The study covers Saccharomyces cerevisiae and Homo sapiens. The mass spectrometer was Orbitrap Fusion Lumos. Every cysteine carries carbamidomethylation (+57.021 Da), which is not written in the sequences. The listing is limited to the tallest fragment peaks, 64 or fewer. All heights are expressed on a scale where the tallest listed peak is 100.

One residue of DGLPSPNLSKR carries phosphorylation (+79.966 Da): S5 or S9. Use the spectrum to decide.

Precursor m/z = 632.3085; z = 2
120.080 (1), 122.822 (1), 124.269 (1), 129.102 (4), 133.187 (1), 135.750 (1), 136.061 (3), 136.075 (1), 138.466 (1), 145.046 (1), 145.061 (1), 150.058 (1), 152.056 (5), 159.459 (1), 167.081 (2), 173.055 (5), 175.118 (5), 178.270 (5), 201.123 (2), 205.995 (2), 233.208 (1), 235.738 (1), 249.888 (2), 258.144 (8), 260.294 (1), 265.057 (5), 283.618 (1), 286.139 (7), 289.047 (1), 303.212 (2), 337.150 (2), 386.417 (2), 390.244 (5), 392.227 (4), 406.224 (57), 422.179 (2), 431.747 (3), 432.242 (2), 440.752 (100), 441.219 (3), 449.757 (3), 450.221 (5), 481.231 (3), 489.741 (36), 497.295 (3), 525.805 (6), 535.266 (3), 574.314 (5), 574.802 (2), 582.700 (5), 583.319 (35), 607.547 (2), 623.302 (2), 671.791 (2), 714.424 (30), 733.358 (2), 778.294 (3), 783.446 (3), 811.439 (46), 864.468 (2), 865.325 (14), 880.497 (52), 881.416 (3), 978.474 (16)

Placement on S5 fits y_3 at 390.244 and y_6 at 714.424; placement on S9 does not. Modified at S5: DGLPS[+79.9663]PNLSKR.

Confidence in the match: 99%
Peaks accounted for: 145.061 a_2, 173.055 b_2, 175.118 y_1, 201.123 int LS, 258.144 a_3, 265.057 int PS[+79.9663], 286.139 b_3, 303.212 y_2, 390.244 y_3, 392.227 y_7-H3PO4^2, 440.752 y_8-H3PO4^2, 441.219 y_7^2, 481.231 y_8-NH3^2, 489.741 y_8^2, 497.295 y_9-H3PO4^2, 525.805 y_10-H3PO4^2, 583.319 prec-H3PO4^2, 623.302 prec-H2O^2, 714.424 y_6, 783.446 y_7-H3PO4, 880.497 y_8-H3PO4, 881.416 y_7, 978.474 y_8